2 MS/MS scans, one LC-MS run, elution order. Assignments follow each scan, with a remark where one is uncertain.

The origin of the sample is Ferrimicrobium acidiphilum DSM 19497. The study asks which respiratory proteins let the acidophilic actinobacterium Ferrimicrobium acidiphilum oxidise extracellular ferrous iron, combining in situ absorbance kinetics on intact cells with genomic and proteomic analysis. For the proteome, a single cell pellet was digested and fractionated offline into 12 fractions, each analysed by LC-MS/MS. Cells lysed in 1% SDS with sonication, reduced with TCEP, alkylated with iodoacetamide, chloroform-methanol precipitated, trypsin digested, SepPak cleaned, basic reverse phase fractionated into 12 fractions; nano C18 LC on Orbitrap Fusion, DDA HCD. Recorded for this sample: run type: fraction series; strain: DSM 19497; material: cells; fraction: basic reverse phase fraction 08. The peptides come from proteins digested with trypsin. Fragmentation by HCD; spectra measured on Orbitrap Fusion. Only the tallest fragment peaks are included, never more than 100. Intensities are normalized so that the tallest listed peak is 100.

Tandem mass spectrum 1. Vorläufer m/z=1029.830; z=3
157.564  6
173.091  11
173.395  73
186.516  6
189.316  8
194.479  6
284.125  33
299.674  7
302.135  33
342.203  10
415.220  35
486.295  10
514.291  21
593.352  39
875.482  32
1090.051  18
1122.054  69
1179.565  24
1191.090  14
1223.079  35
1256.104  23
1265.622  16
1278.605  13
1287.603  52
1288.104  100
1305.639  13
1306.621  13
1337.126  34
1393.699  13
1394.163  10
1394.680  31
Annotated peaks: 173.091 = b2, 284.125 = b3-H2O, 302.135 = b3, 342.203 = internal-ELV, 415.220 = b4, 486.295 = a5, 514.291 = b5, 593.352 = y5, 875.482 = y8, 1090.051 = y19-CH4SO++, 1122.054 = y19++, 1179.565 = y20++, 1223.079 = y21++, 1265.622 = y11, 1278.605 = y22-H2O++, 1287.603 = y22++, 1288.104 = y22++ M+1, 1305.639 = b12, 1337.126 = y23++, 1393.699 = y24++, 1394.680 = y12
Proposed sequence: ATELVESDPTYVM(ox)LQQ(deam)FENPANPAIHR 50%; or ATELVESDPTYVM(ox)LQ(deam)QFENPANPAIHR 30%; or ATELVESDPTYVM(ox)LQQFEN(deam)PANPAIHR 5%; or another sequence or form 15%
The doubt is over which residue is modified.

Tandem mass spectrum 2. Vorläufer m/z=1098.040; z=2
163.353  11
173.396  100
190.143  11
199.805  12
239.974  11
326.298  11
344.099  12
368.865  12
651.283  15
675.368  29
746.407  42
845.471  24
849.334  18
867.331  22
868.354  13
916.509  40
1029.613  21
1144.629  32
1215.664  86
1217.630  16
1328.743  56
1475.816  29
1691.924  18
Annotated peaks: 675.368 = y7, 746.407 = y8, 845.471 = y9, 849.334 = b8-H2O, 867.331 = b8, 916.509 = y10, 1029.613 = y11, 1144.629 = y12, 1215.664 = y13, 1328.743 = y14, 1475.816 = y15
Proposed sequence: SGETEDTFIADLAVATGAGQ(deam)IK 80%; or another sequence or form 20%